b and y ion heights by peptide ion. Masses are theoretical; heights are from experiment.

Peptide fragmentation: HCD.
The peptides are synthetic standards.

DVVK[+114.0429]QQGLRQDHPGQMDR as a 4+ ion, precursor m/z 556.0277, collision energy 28
175.12,40 = y1;215.10,230 = b2;314.17,30 = b3;352.16,310 = y6^2
420.69,20 = y7^2;421.19,20 = y3;470.56,20 = y12^3;513.25,60 = y13^3
549.24,20 = y4;555.93,250 = y14^3;606.27,50 = y5;620.29,20 = y10^2
636.65,669 = y15^3;669.67,999 = y16^3;702.69,10 = y17^3;703.32,150 = y6
705.34,30 = y12^2;759.89,90 = b12^2;769.37,30 = y13^2;833.40,50 = y14^2
840.38,20 = y7

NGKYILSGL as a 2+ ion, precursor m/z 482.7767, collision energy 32
132.10,979 = y1;172.07,40 = b2;189.12,999 = y2;276.16,370 = y3
300.17,150 = b3;389.24,80 = y4;417.23,10 = b8^2;463.23,330 = b4
576.31,609 = b5;689.40,240 = b6;776.43,90 = b7;793.48,30 = y7
833.45,100 = b8;850.50,50 = y8

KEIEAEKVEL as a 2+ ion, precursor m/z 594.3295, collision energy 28
132.10,99 = y1;258.14,234 = b2;261.14,234 = y2;360.21,111 = y3
371.23,321 = b3;414.73,37 = b7^2;464.26,345 = b8^2;465.76,12 = y8^2
488.31,210 = y4;500.27,197 = b4;528.78,999 = b9^2;571.31,333 = b5
617.35,123 = y5;688.39,222 = y6;700.35,395 = b6;817.43,247 = y7
828.45,333 = b7;927.51,395 = b8;930.51,382 = y8;1056.56,49 = b9
1059.56,271 = y9

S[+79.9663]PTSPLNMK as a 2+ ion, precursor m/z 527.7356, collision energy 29
147.11,330 = y1;265.06,140 = b2;278.15,140 = y2;301.67,160 = y5^2
366.11,30 = b3;392.20,190 = y3;395.71,30 = y7^2;444.24,130 = y8^2
505.28,70 = y4;602.33,999 = y5;689.37,689 = y6;790.41,230 = y7
887.47,50 = y8